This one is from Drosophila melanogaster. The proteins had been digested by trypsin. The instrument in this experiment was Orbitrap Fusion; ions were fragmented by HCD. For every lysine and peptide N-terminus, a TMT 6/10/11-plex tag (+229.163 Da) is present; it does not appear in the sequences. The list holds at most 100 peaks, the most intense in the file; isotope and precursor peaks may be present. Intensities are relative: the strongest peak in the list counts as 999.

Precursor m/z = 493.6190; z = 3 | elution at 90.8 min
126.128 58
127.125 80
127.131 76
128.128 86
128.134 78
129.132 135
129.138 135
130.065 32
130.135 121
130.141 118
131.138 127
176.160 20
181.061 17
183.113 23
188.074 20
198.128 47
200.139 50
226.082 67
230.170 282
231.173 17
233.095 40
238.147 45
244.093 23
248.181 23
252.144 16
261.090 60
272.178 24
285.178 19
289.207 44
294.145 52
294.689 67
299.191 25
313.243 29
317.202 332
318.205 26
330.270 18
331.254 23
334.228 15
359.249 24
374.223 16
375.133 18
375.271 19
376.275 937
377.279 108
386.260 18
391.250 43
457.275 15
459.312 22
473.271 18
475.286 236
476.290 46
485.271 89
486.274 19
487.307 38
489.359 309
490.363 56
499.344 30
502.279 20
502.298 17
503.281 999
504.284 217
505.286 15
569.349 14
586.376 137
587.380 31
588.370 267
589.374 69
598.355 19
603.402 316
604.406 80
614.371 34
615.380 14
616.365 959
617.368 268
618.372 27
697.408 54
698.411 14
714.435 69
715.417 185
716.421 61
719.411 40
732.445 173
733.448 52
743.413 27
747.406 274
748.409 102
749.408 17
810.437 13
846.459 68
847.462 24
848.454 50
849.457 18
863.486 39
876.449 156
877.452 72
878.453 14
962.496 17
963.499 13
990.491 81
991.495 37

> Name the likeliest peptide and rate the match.
SWIMENLK
Est. probability: 0.99
Close rivals: n/a

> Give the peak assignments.
376.28 (y1 +K); 489.36 (y2 +L); 603.40 (y3 +N); 732.45 (y4 +E); 863.49 (y5 +M); 317.20 (b1 +S); 503.28 (b2 +W); 616.37 (b3 +I); 747.41 (b4 +M); 876.45 (b5 +E); 990.49 (b6 +N); 359.25 (y1-NH3); 586.38 (y3-NH3); 714.44 (y4-H2O); 715.42 (y4-NH3); 846.46 (y5-NH3); 485.27 (b2-H2O); 598.36 (b3-H2O); 289.21 (a1); 475.29 (a2); 588.37 (a3); 719.41 (a4); 848.45 (a5); 962.50 (a6); 226.08 (EN-H2O internal); 233.10 (ME-CO internal); 244.09 (EN internal); 261.09 (ME internal); 375.13 (MEN internal); 230.17 (whole tag); 126.13 (tag reporter); 127.13 (tag reporter); 127.13 (tag reporter); 128.13 (tag reporter); 128.13 (tag reporter); 129.13 (tag reporter); 129.14 (tag reporter); 130.14 (tag reporter); 130.14 (tag reporter); 131.14 (tag reporter); 231.17 (whole tag isotope); 318.21 (b1 isotope); 377.28 (y1 isotope); 476.29 (a2 isotope); 486.27 (b2-H2O isotope); 490.36 (y2 isotope); 504.28 (b2 isotope); 505.29 (b2 2nd isotope); 587.38 (y3-NH3 isotope); 589.37 (a3 isotope); 604.41 (y3 isotope); 617.37 (b3 isotope); 618.37 (b3 2nd isotope); 716.42 (y4-NH3 isotope); 733.45 (y4 isotope); 748.41 (b4 isotope); 749.41 (b4 2nd isotope); 847.46 (y5-NH3 isotope); 849.46 (a5 isotope); 877.45 (b5 isotope); 878.45 (b5 2nd isotope); 963.50 (a6 isotope); 991.50 (b6 isotope)

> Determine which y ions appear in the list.
y1, y2, y3, y4 and y5.

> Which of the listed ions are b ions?
b1, b2, b3, b4, b5 and b6.

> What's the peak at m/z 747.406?
At m/z 747.406 the ion is b4, which denotes the first 4 residues (SWIM), charge 1+.